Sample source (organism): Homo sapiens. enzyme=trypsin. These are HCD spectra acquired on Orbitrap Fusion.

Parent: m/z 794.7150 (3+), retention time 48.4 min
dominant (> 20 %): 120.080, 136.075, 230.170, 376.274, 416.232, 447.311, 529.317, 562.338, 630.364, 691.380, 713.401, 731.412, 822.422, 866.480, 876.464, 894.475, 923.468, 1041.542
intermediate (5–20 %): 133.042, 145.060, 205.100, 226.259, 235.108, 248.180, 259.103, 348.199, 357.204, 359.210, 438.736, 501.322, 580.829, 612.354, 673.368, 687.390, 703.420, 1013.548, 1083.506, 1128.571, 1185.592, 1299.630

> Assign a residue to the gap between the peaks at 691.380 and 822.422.
The gap comes to 131.042. The residue that fits is methionine (M), residue mass 131.040.

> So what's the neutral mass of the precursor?
By the relation M = (m/z − 1.00728) × 3, M is 2381.123 Da.

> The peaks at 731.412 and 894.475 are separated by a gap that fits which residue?
Gap 163.063: tyrosine (Y), residue mass 163.063.

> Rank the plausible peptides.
{"[TMT6plex]-EGITTYFSGNC[Carbamidomethyl]TMEDAK[TMT6plex]": "very high"}

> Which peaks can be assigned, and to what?
376.274  y1
447.311  y2
562.338  y3
691.380  y4
822.422  y5
923.468  y6
1083.506  y7
359.210  b1
416.232  b2
529.317  b3
630.364  b4
731.412  b5
894.475  b6
1041.542  b7
1128.571  b8
1185.592  b9
1299.630  b10
673.368  y4-H2O
612.354  b4-H2O
713.401  b5-H2O
876.464  b6-H2O
501.322  a3
703.420  a5
866.480  a6
1013.548  a7
145.060  int. SG
235.108  int. FS
259.103  int. SGN
120.080  imm F
133.042  imm C(cam)
136.075  imm Y
230.170  whole tag

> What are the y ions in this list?
y1, y2, y3, y4, y5, y6 and y7.